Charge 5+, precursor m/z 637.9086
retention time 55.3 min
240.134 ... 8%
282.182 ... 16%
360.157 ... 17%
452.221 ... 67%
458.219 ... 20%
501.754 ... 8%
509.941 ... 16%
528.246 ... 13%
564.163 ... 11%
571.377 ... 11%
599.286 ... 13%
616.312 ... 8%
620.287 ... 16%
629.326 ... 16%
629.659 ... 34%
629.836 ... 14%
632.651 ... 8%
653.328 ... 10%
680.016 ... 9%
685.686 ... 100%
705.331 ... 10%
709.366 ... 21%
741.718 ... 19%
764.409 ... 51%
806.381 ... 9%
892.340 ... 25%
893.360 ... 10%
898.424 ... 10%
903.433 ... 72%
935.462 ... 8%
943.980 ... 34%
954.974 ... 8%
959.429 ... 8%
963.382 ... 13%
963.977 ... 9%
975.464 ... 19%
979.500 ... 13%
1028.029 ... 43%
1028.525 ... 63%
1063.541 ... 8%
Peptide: VASASGGSC(cam)DAPAPAPFN(deam)HRPGRPYC(cam)PFIK
Probability: 55%
Identified fragments: b3-H2O 240.134 | int. PFN(deam) 360.157 | y12^3 509.941 | int. PAPFN(deam) 528.246 | b8-H2O 599.286 | y15^3 629.659 | y16^3 653.328 | y17^3 685.686 | y18^3 709.366 | y19^3 741.718 | y12^2 764.409 | b10 892.340 | y15-NH3^2 935.462 | y15^2 943.980 | b11 963.382 | y16^2 979.500 | y17^2 1028.029 | y17^2 M+1 1028.525 | y18^2 1063.541

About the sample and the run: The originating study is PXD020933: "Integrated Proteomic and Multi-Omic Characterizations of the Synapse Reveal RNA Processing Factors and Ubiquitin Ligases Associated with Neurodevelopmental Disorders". Species listed for the study: Homo sapiens and Mus musculus. The study maps the composition of the excitatory synapse by proteomics of postsynaptic density (PSD) preparations from human iPSC-derived induced neurons and third-trimester fetal human cortex. It also maps the interactors of the neurodevelopmental disorder proteins CUL3 and DDX3X by immunoprecipitation from adult mouse cortex, with IgG as control. Conditions of this sample: material: cortex; genotype: wild type; treatment: immunoprecipitation with anti-CUL3; time: adult; extract: immunoprecipitate. Cleaved with trypsin. Mass spectrometer Q Exactive, fragmentation HCD.